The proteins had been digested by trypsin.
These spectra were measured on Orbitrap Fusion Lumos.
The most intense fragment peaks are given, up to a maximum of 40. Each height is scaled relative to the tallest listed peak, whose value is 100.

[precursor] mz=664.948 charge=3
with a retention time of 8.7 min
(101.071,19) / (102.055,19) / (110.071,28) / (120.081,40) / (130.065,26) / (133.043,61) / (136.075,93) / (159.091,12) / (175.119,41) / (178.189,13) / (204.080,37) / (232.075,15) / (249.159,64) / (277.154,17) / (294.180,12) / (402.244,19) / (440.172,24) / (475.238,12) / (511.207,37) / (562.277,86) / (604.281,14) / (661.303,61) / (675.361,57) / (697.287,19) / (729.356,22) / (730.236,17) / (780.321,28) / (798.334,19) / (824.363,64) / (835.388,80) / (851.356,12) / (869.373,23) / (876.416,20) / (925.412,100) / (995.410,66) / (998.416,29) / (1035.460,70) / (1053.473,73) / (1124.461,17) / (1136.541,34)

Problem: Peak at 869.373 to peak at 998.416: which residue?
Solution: Between the peaks lies a gap of 129.043, matching glutamate (E), for which the residue mass is 129.043.

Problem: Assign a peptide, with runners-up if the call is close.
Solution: C[+57.0215]AAHAWTAEC[+57.0215]C[+57.0215]LC[+57.0215]NLR, 0.99

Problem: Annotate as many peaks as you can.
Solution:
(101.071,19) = ? / (102.055,19) = Imm-E / (110.071,28) = Imm-H / (120.081,40) = ? / (130.065,26) = ? / (133.043,61) = a1 / (136.075,93) = ? / (159.091,12) = Imm-W / (175.119,41) = y1 / (178.189,13) = ? / (204.080,37) = a2 / (232.075,15) = b2 / (249.159,64) = ? / (277.154,17) = ? / (294.180,12) = ? / (402.244,19) = y3 / (440.172,24) = b4 / (475.238,12) = ? / (511.207,37) = b5 / (562.277,86) = y4 / (604.281,14) = ? / (661.303,61) = ? / (675.361,57) = y5 / (697.287,19) = b6 / (729.356,22) = ? / (730.236,17) = ? / (780.321,28) = b7-H2O / (798.334,19) = b7 / (824.363,64) = ? / (835.388,80) = y6 / (851.356,12) = b8-H2O / (869.373,23) = b8 / (876.416,20) = ? / (925.412,100) = ? / (995.410,66) = y7 / (998.416,29) = b9 / (1035.460,70) = ? / (1053.473,73) = ? / (1124.461,17) = y8 / (1136.541,34) = ?
Probably co-isolated: YLQTYGEWNR/2 at m/z 665.31, with 277.154: b2, 475.238: y3, 604.281: y4, 661.303: y5, 824.363: y6, 925.412: y7, 1053.473: y8